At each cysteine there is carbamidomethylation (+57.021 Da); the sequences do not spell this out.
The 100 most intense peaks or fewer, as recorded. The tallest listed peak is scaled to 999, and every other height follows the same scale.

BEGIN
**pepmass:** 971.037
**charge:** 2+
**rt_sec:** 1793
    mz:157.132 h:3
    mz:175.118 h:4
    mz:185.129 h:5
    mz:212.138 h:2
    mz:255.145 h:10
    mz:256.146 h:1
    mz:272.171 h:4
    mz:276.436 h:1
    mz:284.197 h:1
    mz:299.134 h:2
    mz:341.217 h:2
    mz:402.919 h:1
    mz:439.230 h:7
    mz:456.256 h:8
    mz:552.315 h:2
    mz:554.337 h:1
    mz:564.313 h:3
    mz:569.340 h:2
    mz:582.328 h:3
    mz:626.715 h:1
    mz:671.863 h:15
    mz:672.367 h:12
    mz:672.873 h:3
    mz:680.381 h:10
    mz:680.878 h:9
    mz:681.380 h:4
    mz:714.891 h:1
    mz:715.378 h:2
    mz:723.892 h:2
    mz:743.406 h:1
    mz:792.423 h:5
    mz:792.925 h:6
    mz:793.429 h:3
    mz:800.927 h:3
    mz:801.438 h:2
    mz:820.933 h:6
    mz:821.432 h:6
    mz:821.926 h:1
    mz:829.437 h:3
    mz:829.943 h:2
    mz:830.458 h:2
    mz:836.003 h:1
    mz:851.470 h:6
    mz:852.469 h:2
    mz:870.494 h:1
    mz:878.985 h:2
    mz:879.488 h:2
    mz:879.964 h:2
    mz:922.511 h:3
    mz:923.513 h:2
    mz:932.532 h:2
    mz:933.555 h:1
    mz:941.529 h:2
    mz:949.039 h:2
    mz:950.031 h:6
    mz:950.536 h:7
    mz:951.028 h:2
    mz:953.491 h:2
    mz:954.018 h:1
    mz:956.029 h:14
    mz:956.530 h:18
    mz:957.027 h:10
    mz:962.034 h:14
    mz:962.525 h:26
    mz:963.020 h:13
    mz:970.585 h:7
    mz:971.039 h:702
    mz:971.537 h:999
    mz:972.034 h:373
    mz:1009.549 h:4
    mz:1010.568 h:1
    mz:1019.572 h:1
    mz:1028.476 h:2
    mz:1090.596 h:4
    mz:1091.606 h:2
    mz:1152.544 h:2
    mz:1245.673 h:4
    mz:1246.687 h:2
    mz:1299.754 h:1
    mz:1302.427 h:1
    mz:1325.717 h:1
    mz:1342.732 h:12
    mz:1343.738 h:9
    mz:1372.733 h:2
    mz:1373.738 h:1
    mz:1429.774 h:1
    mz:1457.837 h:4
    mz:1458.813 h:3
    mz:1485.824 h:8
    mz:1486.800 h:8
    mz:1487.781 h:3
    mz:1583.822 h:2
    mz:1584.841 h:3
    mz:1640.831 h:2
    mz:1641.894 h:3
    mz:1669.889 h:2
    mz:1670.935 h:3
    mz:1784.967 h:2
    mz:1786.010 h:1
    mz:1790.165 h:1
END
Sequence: ALVGPGSPPRSAPGQLPSPR (0.99)
Elemental formula: C85H141N27O25
Explained intensity: 95%
Bonds covered: 12 of 19
Order taken from the database: A1-L2, P5-G6, P8-R10, P13-Q15, P17-S18
Labelled peaks: a2+ (157.132), y1+ (175.118), b2+ (185.129), y2-NH3+ (255.145), y2-NH3+ 13C (256.146), y2+ (272.171), b3+ (284.197), int. GPGS (299.134), b4+ (341.217), y4-NH3+ (439.230), y4+ (456.256), y5-NH3+ (552.315), b7-H2O+ (564.313), y5+ (569.340), b7+ (582.328), y13-NH3++ (671.863), y13-NH3++ 13C (672.367), y13-NH3++ 13C2 (672.873), y13++ (680.381), y13++ 13C (680.878), y13++ 13C2 (681.380), y14-H2O++ (714.891), y14-NH3++ (715.378), y14++ (723.892), b16++ (743.406), y16-NH3++ (792.423), y16-NH3++ 13C (792.925), y16-NH3++ 13C2 (793.429), y16++ (800.927), y17-NH3++ (820.933), y17-NH3++ 13C (821.432), y17-NH3++ 13C2 (821.926), y17++ (829.437), y17++ 13C (829.943), y8+ (851.470), y8+ 13C (852.469), y18++ (878.985), y18++ 13C (879.488), y9+ (922.511), y9+ 13C (923.513), b10+ (932.532), precursor-H2O++ (962.034), precursor-NH3++ (962.525), precursor-NH3++ 13C (963.020), precursor++ (971.039), precursor++ 13C (971.537), precursor++ 13C2 (972.034), y10+ (1009.549), b11+ (1019.572), b12+ (1090.596), b12+ 13C (1091.606), y12-NH3+ (1245.673), y12-NH3+ 13C (1246.687), y13-NH3+ (1342.732), y13-NH3+ 13C (1343.738), b15+ (1372.733), b15+ 13C (1373.738), y14-NH3+ (1429.774), b16+ (1485.824), y16-NH3+ (1583.822), y17-NH3+ (1640.831), a18+ (1641.894), b18+ (1669.889)

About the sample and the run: Experimental condition: run type: standard. Ions fragmented via HCD. The peptides are synthetic standards.